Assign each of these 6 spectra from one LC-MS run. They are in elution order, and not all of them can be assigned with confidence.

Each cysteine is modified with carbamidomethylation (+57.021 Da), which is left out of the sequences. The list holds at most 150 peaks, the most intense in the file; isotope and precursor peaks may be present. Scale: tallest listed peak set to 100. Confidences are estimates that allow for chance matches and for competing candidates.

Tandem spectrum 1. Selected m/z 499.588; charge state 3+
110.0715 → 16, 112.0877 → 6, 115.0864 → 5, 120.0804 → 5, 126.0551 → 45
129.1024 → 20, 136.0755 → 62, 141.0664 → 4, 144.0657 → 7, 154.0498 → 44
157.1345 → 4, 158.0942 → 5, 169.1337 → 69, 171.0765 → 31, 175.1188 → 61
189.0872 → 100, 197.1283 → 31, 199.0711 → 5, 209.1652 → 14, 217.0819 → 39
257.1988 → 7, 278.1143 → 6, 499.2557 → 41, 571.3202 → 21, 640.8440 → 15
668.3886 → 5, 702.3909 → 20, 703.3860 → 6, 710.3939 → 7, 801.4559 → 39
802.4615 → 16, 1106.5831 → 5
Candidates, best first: {"SEGGYYLRPVAER": "more likely than not"}
Explained peaks: 189.0872 is a2; 169.1337 is PV-CO internal; 136.0755 is Y immonium; 175.1188 is y1; 217.0819 is b2; 197.1283 is PV internal; 571.3202 is y5; 640.8440 is y11^2+; 710.3939 is y6-NH3; 278.1143 is GGY internal; 112.0877 is R-NH3 immonium; 199.0711 is b2-H2O; 158.0942 is y1-NH3

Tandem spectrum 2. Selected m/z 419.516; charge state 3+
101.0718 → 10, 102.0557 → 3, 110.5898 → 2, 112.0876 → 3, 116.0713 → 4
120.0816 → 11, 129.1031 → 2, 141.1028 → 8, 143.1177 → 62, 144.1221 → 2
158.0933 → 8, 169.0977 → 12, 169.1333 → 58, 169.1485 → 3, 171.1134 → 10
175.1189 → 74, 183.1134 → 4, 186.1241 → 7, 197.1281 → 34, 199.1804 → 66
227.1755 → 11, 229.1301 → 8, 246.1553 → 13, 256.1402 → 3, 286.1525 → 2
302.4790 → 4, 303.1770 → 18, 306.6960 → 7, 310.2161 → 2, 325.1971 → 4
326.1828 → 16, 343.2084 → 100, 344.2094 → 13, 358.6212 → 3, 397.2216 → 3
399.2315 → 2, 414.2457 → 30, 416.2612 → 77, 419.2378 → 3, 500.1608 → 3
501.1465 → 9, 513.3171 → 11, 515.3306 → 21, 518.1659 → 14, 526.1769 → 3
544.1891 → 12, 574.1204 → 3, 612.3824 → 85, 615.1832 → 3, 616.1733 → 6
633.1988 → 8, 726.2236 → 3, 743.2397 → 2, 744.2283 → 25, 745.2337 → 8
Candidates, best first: {"TYGDSLDDSGAR": "less likely"}
Explained peaks: 175.1189 is y1; 303.1770 is y3; 246.1553 is y2; 158.0933 is y1-NH3; 229.1301 is y2-NH3; 112.0876 is R-NH3 immonium; 286.1525 is y3-NH3

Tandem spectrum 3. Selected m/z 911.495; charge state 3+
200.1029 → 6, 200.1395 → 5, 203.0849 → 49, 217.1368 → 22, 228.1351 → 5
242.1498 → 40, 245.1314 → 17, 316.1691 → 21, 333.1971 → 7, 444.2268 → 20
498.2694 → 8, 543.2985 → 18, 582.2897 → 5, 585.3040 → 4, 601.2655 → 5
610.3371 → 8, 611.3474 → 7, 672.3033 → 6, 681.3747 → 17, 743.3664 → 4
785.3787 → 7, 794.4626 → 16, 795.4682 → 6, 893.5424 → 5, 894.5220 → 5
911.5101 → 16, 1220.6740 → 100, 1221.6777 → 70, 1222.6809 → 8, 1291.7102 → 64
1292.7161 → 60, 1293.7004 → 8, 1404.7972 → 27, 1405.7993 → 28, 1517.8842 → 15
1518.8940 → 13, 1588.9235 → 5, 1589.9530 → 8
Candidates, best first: not identified
A peptide near this m/z would explain some peaks: AMLQVAESGGQAALIAPTEVLAGQHLR (3+, m/z 911.17): 203.0849 is b2; 316.1691 is b3; 444.2268 is b4; 543.2985 is b5; 681.3747 is y6; 794.4626 is y7; 1220.6740 is y11; 1291.7102 is y12; 1404.7972 is y13; 1517.8842 is y14; 1588.9235 is y15

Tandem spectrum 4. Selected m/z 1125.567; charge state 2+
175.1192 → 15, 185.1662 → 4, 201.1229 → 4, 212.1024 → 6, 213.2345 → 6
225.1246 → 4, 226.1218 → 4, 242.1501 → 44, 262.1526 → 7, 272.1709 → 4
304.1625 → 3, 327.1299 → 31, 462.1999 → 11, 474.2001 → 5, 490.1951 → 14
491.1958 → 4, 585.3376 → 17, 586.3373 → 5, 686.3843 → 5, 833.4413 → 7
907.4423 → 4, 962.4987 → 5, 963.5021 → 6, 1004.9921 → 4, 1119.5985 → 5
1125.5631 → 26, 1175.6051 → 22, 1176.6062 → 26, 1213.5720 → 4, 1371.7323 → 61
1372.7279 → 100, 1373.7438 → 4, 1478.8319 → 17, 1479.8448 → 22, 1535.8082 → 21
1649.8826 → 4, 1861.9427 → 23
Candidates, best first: unassigned
A peptide near this m/z would explain some peaks: LQFPNDYPVGGVEFTPLAER (2+, m/z 1125.06): 175.1192 is y1; 242.1501 is b2; 304.1625 is y2; 585.3376 is y5; 686.3843 is y6; 962.4987 is y8; 1175.6051 is y11; 1371.7323 is y13

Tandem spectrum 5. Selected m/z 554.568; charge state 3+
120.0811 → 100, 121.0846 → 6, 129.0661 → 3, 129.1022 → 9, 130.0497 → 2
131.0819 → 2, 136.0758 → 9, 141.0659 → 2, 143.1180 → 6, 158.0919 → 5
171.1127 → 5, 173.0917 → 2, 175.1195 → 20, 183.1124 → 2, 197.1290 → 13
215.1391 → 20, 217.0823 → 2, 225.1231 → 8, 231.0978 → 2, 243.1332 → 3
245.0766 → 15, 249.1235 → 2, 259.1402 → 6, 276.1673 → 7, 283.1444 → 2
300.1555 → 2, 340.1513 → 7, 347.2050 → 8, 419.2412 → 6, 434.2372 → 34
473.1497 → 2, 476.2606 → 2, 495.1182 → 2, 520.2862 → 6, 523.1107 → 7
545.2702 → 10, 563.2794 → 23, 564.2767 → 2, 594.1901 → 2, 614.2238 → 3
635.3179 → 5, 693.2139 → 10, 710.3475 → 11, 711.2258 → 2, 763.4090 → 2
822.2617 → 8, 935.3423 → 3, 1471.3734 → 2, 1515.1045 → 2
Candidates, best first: not identified

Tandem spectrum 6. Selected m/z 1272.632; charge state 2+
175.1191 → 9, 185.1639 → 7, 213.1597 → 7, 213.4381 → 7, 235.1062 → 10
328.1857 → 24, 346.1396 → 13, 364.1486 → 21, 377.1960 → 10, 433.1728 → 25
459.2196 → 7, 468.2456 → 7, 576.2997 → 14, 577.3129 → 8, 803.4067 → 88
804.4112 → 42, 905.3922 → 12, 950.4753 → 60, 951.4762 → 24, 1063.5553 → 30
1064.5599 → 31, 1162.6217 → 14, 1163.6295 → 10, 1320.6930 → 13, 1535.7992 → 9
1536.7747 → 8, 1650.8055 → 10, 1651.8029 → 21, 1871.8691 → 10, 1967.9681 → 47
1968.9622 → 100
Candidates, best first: no peptide assigned
A peptide near this m/z would explain some peaks: LVDFTPGYDTNSAVLFPETVAMR (2+, m/z 1272.13): 175.1191 is y1; 213.1597 is b2; 328.1857 is b3; 377.1960 is y3; 576.2997 is b5; 577.3129 is y5; 803.4067 is y7; 950.4753 is y8; 1063.5553 is y9; 1162.6217 is y10; 1320.6930 is y12; 1650.8055 is y15

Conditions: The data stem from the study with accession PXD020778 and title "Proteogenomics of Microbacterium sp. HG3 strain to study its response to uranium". The specimen is from Microbacterium sp. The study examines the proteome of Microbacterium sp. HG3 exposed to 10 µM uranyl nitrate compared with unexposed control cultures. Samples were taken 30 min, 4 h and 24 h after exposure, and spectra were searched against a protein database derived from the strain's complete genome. Conditions of this sample: strain: HG3. Protease: trypsin. Note that the instrument was Q Exactive HF.